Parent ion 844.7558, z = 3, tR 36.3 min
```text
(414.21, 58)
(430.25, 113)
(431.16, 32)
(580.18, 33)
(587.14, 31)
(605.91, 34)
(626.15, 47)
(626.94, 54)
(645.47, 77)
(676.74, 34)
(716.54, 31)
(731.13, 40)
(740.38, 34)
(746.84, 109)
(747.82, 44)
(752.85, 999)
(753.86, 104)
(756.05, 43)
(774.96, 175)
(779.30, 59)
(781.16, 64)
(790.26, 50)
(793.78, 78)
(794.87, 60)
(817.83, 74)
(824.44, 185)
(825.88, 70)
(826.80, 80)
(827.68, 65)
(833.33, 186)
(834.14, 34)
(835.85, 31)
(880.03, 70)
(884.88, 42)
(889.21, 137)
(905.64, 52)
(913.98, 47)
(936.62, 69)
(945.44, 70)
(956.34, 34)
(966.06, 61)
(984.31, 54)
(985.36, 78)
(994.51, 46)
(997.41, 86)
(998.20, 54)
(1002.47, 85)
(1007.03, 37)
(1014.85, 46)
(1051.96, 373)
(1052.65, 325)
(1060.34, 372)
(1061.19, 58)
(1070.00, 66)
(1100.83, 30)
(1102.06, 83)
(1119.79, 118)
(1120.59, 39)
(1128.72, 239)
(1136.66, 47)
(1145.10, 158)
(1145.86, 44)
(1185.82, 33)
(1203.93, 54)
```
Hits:
1. YIHDNLEVPIERVDYMDVSPK (prob. 0.99)
Chemical formula: C113H174N28O36S; Theoretical neutral mass: 2531.2366 Da; Explained intensity: 52%; Cleavages seen: 10 of 20; Source protein: DNA-directed RNA polymerase subunit beta (rpoB, A0A2T5IJE2); Residues: 600-620; Precursor neutral mass: 2531.246 Da; Order not fixed by the main ion series: Y1-I2, P9-R12, V13-D17, V18-S19, P20-K21
Fragment annotation: 414.21 -> b3, 430.25 -> y4, 431.16 -> y4 13C, 740.38 -> b12++, 746.84 -> y19-H2O+++, 752.85 -> y19+++, 774.96 -> y13++, 824.44 -> y14++, 889.21 -> y15++, 945.44 -> y16++, 1002.47 -> y17++, 1051.96 -> b17++, 1060.34 -> y18++, 1119.79 -> y19-H2O++, 1128.72 -> y19++, 1145.10 -> b19++

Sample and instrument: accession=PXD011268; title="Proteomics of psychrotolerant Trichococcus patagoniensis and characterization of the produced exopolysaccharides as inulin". Sampled organism(s): Trichococcus patagoniensis. Sample conditions: strain: DSM 18806T; material: cells; treatment: growth at 30 °C; extract: French press lysate, in-gel tryptic digest; fraction: gel slice a. The protease here was trypsin. The mass spectrometer used was LTQ Orbitrap, with CID as the fragmentation method. Fragment tolerance: 0.5 m/z.